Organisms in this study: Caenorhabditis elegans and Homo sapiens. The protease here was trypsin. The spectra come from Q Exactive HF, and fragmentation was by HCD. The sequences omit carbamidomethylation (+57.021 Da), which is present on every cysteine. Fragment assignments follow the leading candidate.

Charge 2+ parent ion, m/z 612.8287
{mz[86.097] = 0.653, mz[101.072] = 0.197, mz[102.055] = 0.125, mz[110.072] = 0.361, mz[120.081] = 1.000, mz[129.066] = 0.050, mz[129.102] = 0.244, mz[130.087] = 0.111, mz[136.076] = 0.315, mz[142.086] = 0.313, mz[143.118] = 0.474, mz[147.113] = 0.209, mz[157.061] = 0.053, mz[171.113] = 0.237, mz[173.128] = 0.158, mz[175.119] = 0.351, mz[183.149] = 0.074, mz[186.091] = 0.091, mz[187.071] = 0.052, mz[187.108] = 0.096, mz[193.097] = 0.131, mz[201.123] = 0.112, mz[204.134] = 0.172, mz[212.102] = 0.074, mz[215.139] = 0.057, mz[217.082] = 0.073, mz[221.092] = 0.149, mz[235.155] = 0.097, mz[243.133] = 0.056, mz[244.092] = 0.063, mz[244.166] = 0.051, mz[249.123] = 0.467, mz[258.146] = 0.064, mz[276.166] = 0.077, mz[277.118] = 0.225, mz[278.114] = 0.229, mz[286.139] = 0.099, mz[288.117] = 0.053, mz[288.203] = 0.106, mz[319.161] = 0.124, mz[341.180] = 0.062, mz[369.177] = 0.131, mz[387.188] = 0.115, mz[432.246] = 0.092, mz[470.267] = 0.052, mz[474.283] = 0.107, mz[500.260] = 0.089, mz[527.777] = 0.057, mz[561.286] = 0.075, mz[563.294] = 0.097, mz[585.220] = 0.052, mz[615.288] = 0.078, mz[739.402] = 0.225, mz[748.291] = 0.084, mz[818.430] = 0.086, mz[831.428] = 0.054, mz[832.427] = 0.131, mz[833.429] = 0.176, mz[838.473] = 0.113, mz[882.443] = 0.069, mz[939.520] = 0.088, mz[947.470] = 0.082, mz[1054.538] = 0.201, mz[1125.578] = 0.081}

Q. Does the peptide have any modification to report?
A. Modifications to report: none.

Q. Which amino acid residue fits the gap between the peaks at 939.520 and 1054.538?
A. Between the peaks lies a gap of 115.018, matching aspartate (D), for which the residue mass is 115.027.

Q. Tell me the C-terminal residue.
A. Arginine, symbol R.

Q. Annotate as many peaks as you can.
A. {"imm. L/I": 86.097, "a2": 143.118, "imm. H": 110.072, "y1": 175.119, "b2": 171.113, "y5": 739.402, "y8": 1054.538, "imm. Q": 101.072, "b4-H2O": 369.177, "b4": 387.188, "y6": 838.473, "y3": 474.283, "y2": 288.203, "b3": 286.139, "y9 2+": 563.294, "y7": 939.520, "y9": 1125.578, "a3": 258.146, "y8 2+": 527.777, "int ADT": 288.117, "y7 2+": 470.267}

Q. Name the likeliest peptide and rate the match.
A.
1. VADTVQHWLR | high
Probably mixed in: SSAHSDYPISDQYDGPLDSTHR/4 at m/z 612.77, with y4 500.260, y5 615.288, b7 748.291, y8 882.443